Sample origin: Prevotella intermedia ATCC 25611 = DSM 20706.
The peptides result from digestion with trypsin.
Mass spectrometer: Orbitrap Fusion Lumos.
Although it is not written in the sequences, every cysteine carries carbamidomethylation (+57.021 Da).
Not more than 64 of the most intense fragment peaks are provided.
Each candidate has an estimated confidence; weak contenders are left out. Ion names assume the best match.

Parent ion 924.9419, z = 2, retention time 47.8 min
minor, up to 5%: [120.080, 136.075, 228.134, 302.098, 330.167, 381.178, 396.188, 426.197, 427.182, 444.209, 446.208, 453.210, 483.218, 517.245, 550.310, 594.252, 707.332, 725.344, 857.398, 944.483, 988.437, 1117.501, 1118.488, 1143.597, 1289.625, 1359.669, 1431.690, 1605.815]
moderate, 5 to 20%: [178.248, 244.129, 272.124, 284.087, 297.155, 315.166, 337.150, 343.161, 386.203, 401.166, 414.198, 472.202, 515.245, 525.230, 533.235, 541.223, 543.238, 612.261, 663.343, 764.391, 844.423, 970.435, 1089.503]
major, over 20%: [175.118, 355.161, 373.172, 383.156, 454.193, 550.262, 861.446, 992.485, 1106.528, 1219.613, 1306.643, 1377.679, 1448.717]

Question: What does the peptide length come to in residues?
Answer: Peptide length = 17 residues.

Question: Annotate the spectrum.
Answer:
mz,ion
175.118,y1
453.210,y3
550.262,y4
663.343,y5
764.391,y6
861.446,y7
992.485,y8
1106.528,y9
1219.613,y10
1306.643,y11
1377.679,y12
1448.717,y13
302.098,b3
401.166,b4
472.202,b5
543.238,b6
857.398,b9
988.437,b10
533.235,y4-NH3
844.423,y7-NH3
1089.503,y9-NH3
1289.625,y11-NH3
1359.669,y12-H2O
1431.690,y13-NH3
284.087,b3-H2O
383.156,b4-H2O
454.193,b5-H2O
525.230,b6-H2O
612.261,b7-H2O
725.344,b8-H2O
970.435,b10-H2O
373.172,a4
444.209,a5
515.245,a6
228.134,int. IN
272.124,int. N[Deamidated]GV
297.155,int. SIN-H2O
315.166,int. SIN
343.161,int. N[Deamidated]GVA
386.203,int. ASIN
446.208,int. SINM
136.075,imm Y

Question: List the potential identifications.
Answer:
1. EN[Deamidated]GVAASINMPTLPYDR 98%

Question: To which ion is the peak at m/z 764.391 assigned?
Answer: Identity of m/z 764.391: y6 - the last 6 residues (TLPYDR), charge 1+.